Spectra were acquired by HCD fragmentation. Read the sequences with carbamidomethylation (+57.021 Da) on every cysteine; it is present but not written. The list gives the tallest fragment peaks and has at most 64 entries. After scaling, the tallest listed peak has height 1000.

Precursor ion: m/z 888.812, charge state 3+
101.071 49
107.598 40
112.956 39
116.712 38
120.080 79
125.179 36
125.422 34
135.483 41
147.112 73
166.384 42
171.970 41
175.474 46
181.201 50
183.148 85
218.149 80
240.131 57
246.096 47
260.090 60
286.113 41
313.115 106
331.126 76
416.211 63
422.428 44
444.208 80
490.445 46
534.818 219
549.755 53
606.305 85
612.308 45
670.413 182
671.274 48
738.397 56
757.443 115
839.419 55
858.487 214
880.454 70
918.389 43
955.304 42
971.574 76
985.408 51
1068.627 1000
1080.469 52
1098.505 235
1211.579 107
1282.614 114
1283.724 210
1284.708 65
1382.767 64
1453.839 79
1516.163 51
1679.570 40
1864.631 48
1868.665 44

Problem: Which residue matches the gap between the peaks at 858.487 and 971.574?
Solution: Here the gap is 113.087, a match for leucine or isoleucine (L/I) with its residue mass of 113.084.

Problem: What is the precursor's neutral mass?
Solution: The m/z less the proton mass (1.00728), all multiplied by 3, is 2663.414 Da.

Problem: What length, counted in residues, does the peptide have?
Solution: A total of 27 residues.

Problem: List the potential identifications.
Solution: GDSALSEGNPGILAVSQPITSPEILAK [very strong, 99%]

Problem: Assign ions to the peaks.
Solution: 1068.627 y10, 1098.505 b12, 534.818 y10^2, 858.487 y8, 1283.724 y12, 670.413 y6, 757.443 y7, 1282.614 b14, 1211.579 b13, 313.115 b4-H2O, 444.208 b5, 218.149 y2, 1453.839 y14, 331.126 b4, 971.574 y9, 147.112 y1, 1382.767 y13, 416.211 a5, 260.090 b3, 985.408 b11, 101.071 immonium Q

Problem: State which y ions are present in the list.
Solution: y1, y2, y6, y7, y8, y9, y10, y12, y13 and y14.

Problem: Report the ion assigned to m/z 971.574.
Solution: m/z 971.574 corresponds to y9, i.e. the last 9 residues (ITSPEILAK), charge 1+.

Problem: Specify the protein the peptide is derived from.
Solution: Fermitin family homolog 2 (FERMT2, Q96AC1), residues 209 to 235.

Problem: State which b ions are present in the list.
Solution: b3, b4, b5, b11, b12, b13 and b14.